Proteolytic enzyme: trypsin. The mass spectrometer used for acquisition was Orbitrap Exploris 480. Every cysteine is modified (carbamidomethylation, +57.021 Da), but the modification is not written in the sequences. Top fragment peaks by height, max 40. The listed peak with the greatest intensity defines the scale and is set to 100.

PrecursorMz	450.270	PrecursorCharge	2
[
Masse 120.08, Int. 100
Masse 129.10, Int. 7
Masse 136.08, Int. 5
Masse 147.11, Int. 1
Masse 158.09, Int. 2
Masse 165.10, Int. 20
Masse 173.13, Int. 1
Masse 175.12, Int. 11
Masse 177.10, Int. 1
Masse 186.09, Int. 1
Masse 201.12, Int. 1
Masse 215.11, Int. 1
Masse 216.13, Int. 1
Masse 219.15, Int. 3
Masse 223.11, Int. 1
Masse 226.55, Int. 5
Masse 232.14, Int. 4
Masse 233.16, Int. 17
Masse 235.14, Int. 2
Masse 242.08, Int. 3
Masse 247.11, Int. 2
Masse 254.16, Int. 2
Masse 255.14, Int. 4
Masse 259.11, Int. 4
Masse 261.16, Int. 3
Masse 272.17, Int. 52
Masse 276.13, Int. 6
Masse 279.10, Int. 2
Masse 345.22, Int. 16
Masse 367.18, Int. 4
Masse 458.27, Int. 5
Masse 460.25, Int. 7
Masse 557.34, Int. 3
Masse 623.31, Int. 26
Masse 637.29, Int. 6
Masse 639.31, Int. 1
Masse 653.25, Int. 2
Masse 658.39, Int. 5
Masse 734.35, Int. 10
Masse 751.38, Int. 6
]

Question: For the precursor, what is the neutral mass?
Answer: Applying (m/z − 1.00728) × 2 yields 898.525 Da.

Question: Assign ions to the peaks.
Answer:
- 175.12: y1 +R
- 272.17: y2 +P
- 458.27: y4 +SV
- 557.34: y5 +V
- 658.39: y6 +T
- 158.09: y1-NH3
- 254.16: y2-H2O
- 255.14: y2-NH3

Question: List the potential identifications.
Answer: AGLTVSVPR
ID confidence: 99%

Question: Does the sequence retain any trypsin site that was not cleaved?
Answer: Zero.